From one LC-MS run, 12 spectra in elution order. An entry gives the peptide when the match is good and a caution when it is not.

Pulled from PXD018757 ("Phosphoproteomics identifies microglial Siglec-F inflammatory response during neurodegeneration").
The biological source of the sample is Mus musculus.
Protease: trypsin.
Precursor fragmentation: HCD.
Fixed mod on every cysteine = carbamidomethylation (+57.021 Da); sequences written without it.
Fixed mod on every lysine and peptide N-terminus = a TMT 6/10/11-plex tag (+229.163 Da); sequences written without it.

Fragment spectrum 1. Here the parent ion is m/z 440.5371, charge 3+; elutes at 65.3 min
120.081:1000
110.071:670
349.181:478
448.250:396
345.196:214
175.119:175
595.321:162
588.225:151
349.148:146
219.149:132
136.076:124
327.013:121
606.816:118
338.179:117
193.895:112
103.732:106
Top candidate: DY[Phospho]HFVSSR - 99%
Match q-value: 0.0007
Protein: Disks large homolog 4 (Dlg4, Q62108)
Measured neutral mass: 1318.589 Da
Peaks accounted for: 110.071 -> immonium H | 120.081 -> immonium F | 136.076 -> immonium Y | 175.119 -> y1 | 345.196 -> b1 | 349.181 -> y3 | 448.250 -> y4 | 588.225 -> b2 | 595.321 -> y5

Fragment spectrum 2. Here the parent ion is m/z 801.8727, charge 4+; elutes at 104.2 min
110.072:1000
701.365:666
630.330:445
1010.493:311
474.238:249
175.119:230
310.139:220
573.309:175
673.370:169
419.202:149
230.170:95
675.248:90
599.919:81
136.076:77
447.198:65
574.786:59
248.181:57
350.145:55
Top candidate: EDVGAPPDHLWVHQEGVYRDEY[Phospho]QR - 75%; alternatively EDVGAPPDHLWVHQEGVY[Phospho]RDEYQR - 15%
These differ only in where the modification sits.
Protein: Protein p13 MTCP-1 (Mtcp1, Q60945)
Measured neutral mass: 3203.462 Da
Peaks accounted for for the first candidate: 110.072 -> immonium H | 136.076 -> immonium Y | 175.119 -> y1 | 230.170 -> cleaved tag | 310.139 -> int PPD | 350.145 -> int PDH | 447.198 -> int PPDH | 474.238 -> b2 | 573.309 -> b3 | 630.330 -> b4 | 673.370 -> a5 | 675.248 -> y4 | 701.365 -> b5 | 1010.493 -> b8

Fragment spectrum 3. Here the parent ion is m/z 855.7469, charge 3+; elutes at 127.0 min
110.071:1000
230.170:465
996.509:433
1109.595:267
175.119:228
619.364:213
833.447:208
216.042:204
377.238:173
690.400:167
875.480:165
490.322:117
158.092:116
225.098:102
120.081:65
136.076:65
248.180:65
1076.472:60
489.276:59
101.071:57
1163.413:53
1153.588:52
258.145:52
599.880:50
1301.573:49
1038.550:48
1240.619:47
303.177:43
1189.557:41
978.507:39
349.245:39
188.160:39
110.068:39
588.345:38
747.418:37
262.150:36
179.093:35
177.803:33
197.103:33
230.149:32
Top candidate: FIEAGQY[Phospho]NSHLYGTSVQSVR - 55%; alternatively FIEAGQYNS[Phospho]HLYGTSVQSVR - 35%; alternatively FIEAGQYNSHLY[Phospho]GTSVQSVR - 5%
These differ only in where the modification sits.
Protein: Disks large homolog 4 (Dlg4, Q62108)
Measured neutral mass: 2564.219 Da
Peaks accounted for for the first candidate: 101.071 -> immonium Q | 110.071 -> immonium H | 120.081 -> immonium F | 136.076 -> immonium Y | 158.092 -> y1-NH3 | 175.119 -> y1 | 197.103 -> int SH-CO | 216.042 -> immonium Y(ph) | 225.098 -> int SH | 230.170 -> cleaved tag | 349.245 -> a1 | 377.238 -> b1 | 489.276 -> y4 | 490.322 -> b2 | 588.345 -> y5 | 619.364 -> b3 | 690.400 -> b4 | 747.418 -> b5 | 833.447 -> y8 | 875.480 -> b6 | 978.507 -> y9-H2O | 996.509 -> y9 | 1109.595 -> y10 | 1301.573 -> b9-H2O

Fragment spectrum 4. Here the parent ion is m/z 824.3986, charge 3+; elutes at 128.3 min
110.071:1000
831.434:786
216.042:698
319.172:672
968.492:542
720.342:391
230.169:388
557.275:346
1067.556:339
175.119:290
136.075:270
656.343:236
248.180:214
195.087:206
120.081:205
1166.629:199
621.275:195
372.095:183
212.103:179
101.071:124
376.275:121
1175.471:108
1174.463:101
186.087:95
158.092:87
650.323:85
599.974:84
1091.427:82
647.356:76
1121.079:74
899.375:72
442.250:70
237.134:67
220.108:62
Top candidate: M[Oxidation]EDVY[Phospho]QTLVVHGQVLDSGR - 98%
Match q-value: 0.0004
Protein: Breast cancer anti-estrogen resistance protein 1 (Bcar1, Q61140)
Measured neutral mass: 2470.174 Da
Peaks accounted for: 101.071 -> immonium Q | 110.071 -> immonium H | 136.075 -> immonium Y | 158.092 -> y1-NH3 | 175.119 -> y1 | 186.087 -> int GQ | 195.087 -> int HG | 216.042 -> immonium Y(ph) | 230.169 -> cleaved tag | 237.134 -> int VH | 319.172 -> y3 | 372.095 -> int Y[Phospho]Q | 442.250 -> b2-CH4SO | 557.275 -> b3-CH4SO | 621.275 -> b3 | 656.343 -> b4-CH4SO | 720.342 -> b4 | 831.434 -> y8 | 899.375 -> b5-CH4SO | 968.492 -> y9 | 1067.556 -> y10 | 1091.427 -> b6 | 1166.629 -> y11 | 1174.463 -> b7-H2O | 1175.471 -> b7-H2O 13C

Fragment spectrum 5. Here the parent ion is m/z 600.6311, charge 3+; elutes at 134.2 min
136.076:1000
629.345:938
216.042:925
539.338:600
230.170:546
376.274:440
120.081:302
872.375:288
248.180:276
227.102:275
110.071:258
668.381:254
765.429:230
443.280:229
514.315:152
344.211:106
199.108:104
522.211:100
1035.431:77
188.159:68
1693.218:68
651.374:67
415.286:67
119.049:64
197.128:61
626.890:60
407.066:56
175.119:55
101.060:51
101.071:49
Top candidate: NVADY[Phospho]YPEYK - 98%
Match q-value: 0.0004
Protein: V-type proton ATPase subunit d 1 (Atp6v0d1, P51863)
Measured neutral mass: 1798.871 Da
Peaks accounted for: 136.076 -> immonium Y | 199.108 -> int PE-CO | 216.042 -> immonium Y(ph) | 227.102 -> int PE | 230.170 -> cleaved tag | 344.211 -> b1 | 376.274 -> y1 | 415.286 -> a2 | 443.280 -> b2 | 514.315 -> b3 | 539.338 -> y2 | 629.345 -> b4 | 668.381 -> y3 | 765.429 -> y4 | 872.375 -> b5 | 1035.431 -> b6

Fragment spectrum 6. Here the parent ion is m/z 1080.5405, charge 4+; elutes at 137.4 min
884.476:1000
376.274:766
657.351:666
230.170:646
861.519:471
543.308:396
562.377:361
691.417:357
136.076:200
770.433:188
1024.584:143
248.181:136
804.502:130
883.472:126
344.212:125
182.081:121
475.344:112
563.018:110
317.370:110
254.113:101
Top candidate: NAQNINPSSSQNSQNFATYKEGY[Phospho]NVYGIESVK - 20%; alternatively NAQNINPSSSQNSQNFATY[Phospho]KEGYNVYGIESVK - 15%; alternatively NAQNINPSS[Phospho]SQNSQNFATYKEGYNVYGIESVK - 10%; alternatively NAQNINPSSSQNS[Phospho]QNFATYKEGYNVYGIESVK - 10%
These differ only in where the modification sits.
Measured neutral mass: 4318.133 Da
Peaks accounted for for the first candidate: 136.076 -> immonium Y | 230.170 -> cleaved tag | 344.212 -> b1 | 376.274 -> y1 | 475.344 -> y2 | 543.308 -> b3 | 562.377 -> y3 | 657.351 -> b4 | 691.417 -> y4 | 770.433 -> b5 | 804.502 -> y5 | 861.519 -> y6 | 884.476 -> b6 | 1024.584 -> y7

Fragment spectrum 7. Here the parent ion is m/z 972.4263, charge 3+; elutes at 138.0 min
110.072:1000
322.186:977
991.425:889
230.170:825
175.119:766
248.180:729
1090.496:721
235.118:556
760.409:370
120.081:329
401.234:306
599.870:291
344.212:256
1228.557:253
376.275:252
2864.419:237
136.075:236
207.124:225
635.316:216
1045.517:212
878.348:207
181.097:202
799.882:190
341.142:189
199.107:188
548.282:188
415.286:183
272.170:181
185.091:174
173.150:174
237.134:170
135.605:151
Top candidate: NVTESSS[Phospho]FSGGDNPHVLY[Phospho]SPEFR - 35%; alternatively NVTESS[Phospho]SFSGGDNPHVLY[Phospho]SPEFR - 25%; alternatively NVTESSSFS[Phospho]GGDNPHVLY[Phospho]SPEFR - 15%; alternatively NVT[Phospho]ESSSFSGGDNPHVLY[Phospho]SPEFR - 10%
These differ only in where the modification sits.
Protein: Myelin-associated glycoprotein (Mag, P20917)
Measured neutral mass: 2914.257 Da
Peaks accounted for for the first candidate: 110.072 -> immonium H | 120.081 -> immonium F | 136.075 -> immonium Y | 175.119 -> y1 | 185.091 -> int SP | 207.124 -> int PH-CO | 230.170 -> cleaved tag | 235.118 -> int PH | 237.134 -> int HV | 322.186 -> y2 | 344.212 -> b1 | 415.286 -> a2 | 548.282 -> y4 | 635.316 -> y5 | 760.409 -> b5 | 878.348 -> y6 | 991.425 -> y7 | 1090.496 -> y8

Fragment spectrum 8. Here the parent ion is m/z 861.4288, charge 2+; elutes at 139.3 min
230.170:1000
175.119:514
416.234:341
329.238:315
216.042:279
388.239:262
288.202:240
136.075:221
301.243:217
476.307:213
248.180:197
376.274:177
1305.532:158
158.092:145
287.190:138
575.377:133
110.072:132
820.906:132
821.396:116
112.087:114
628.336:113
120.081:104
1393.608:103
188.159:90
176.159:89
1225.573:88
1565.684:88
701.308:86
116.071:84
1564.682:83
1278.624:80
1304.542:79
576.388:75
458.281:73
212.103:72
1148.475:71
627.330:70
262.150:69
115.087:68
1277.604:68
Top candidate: VFVGY[Phospho]NSTGAELR - 75%; alternatively VFVGYNST[Phospho]GAELR - 10%
These differ only in where the modification sits.
Protein: Synaptotagmin-1 (Syt1, P46096)
Measured neutral mass: 1720.843 Da
Peaks accounted for for the first candidate: 112.087 -> immonium R-NH3 | 120.081 -> immonium F | 136.075 -> immonium Y | 158.092 -> y1-NH3 | 175.119 -> y1 | 216.042 -> immonium Y(ph) | 230.170 -> cleaved tag | 288.202 -> y2 | 301.243 -> a1 | 329.238 -> b1 | 476.307 -> b2 | 575.377 -> b3 | 628.336 -> y6-H2O | 1393.608 -> y12

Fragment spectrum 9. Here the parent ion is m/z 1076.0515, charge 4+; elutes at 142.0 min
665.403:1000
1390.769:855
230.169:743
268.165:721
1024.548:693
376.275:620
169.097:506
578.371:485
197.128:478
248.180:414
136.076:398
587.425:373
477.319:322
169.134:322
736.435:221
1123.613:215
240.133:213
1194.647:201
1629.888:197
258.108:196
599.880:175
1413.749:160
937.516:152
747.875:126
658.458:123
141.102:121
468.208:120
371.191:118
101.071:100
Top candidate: KAGNLY[Phospho]DISEDNSLQELDQPAAPVAVSSNASTTK - 70%; alternatively KAGNLYDIS[Phospho]EDNSLQELDQPAAPVAVSSNASTTK - 10%; alternatively KAGNLYDISEDNS[Phospho]LQELDQPAAPVAVSSNASTTK - 10%
These differ only in where the modification sits.
Protein: Glutamate receptor ionotropic, NMDA 2B (Grin2b, Q01097)
Measured neutral mass: 4300.177 Da
Peaks accounted for for the first candidate: 101.071 -> immonium Q | 136.076 -> immonium Y | 141.102 -> int PA-CO | 169.097 -> int PA | 169.134 -> int PV-CO | 197.128 -> int PV | 230.169 -> cleaved tag | 240.133 -> int PAA | 258.108 -> int QE | 268.165 -> int APV | 371.191 -> int LQE | 376.275 -> y1 | 477.319 -> y2 | 578.371 -> y3 | 587.425 -> b1 | 658.458 -> b2 | 665.403 -> y4 | 736.435 -> y5 | 937.516 -> y7 | 1024.548 -> y8 | 1123.613 -> y9 | 1194.647 -> y10 | 1390.769 -> y12 | 1413.749 -> b8 | 1629.888 -> y15

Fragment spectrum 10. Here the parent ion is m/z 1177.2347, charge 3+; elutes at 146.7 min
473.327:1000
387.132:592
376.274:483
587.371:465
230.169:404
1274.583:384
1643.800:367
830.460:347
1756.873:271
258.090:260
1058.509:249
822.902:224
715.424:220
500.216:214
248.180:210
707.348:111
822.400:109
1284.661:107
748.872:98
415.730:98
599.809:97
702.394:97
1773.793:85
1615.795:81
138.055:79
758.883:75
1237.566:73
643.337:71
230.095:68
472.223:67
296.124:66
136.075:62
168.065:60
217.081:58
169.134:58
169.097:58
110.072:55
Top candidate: RTIDDEPVEETEIPCEISELY[Phospho]DNPK - 99%
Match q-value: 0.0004
Protein: Opalin (Opalin, Q7M750)
Measured neutral mass: 3528.682 Da
Peaks accounted for: 136.075 -> immonium Y | 217.081 -> int SE | 230.095 -> int PC-CO | 230.169 -> cleaved tag | 258.090 -> int PC | 376.274 -> y1 | 387.132 -> int PCE | 415.730 -> b5^2 | 473.327 -> y2 | 500.216 -> int EIPC | 587.371 -> y3 | 702.394 -> y4 | 707.348 -> b10^2 | 715.424 -> b4 | 748.872 -> b11-H2O^2 | 822.400 -> b12^2 | 830.460 -> b5 | 1058.509 -> y6 | 1237.566 -> y18^2 | 1274.583 -> y8 | 1284.661 -> b9 | 1615.795 -> a12 | 1643.800 -> b12 | 1756.873 -> b13 | 1773.793 -> y12

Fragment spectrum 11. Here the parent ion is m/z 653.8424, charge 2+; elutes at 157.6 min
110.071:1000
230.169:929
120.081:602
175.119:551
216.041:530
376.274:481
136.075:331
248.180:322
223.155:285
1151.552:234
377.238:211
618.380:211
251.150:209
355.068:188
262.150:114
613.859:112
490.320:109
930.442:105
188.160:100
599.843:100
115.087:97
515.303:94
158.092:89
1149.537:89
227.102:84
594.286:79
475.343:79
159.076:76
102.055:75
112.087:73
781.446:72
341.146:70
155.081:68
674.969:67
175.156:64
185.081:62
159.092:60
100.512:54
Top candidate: FIQY[Phospho]LASR - 95%
Measured neutral mass: 1305.670 Da
Peaks accounted for: 112.087 -> immonium R-NH3 | 120.081 -> immonium F | 136.075 -> immonium Y | 158.092 -> y1-NH3 | 175.119 -> y1 | 216.041 -> immonium Y(ph) | 230.169 -> cleaved tag | 262.150 -> y2 | 377.238 -> b1 | 490.320 -> b2 | 618.380 -> b3 | 930.442 -> y7

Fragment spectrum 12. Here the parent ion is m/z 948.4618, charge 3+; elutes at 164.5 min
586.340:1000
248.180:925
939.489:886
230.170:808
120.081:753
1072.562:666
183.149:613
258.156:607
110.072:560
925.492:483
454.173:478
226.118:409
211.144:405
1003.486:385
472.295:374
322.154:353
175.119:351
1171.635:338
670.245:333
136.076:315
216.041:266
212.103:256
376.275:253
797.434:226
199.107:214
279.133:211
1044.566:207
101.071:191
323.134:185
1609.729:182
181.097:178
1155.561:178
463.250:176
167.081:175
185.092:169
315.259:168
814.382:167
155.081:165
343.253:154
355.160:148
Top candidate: IENPNQFVPLY[Phospho]TDPQEVLDM[Oxidation]R - 90%; alternatively IENPNQFVPLYT[Phospho]DPQEVLDM[Oxidation]R - 5%
These differ only in where the modification sits.
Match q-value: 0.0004
Protein: Beta-adducin (Add2, Q9QYB8)
Measured neutral mass: 2842.364 Da
Peaks accounted for for the first candidate: 101.071 -> immonium Q | 120.081 -> immonium F | 136.076 -> immonium Y | 175.119 -> y1 | 216.041 -> immonium Y(ph) | 230.170 -> cleaved tag | 258.156 -> y2-CH4SO | 315.259 -> a1 | 322.154 -> y2 | 343.253 -> b1 | 355.160 -> int PQE | 454.173 -> int PLY[Phospho] | 472.295 -> b2 | 586.340 -> b3 | 670.245 -> int PLY[Phospho]TD | 797.434 -> b5 | 925.492 -> b6 | 939.489 -> y8-CH4SO | 1003.486 -> y8 | 1044.566 -> a7 | 1072.562 -> b7 | 1155.561 -> y10-CH4SO | 1171.635 -> b8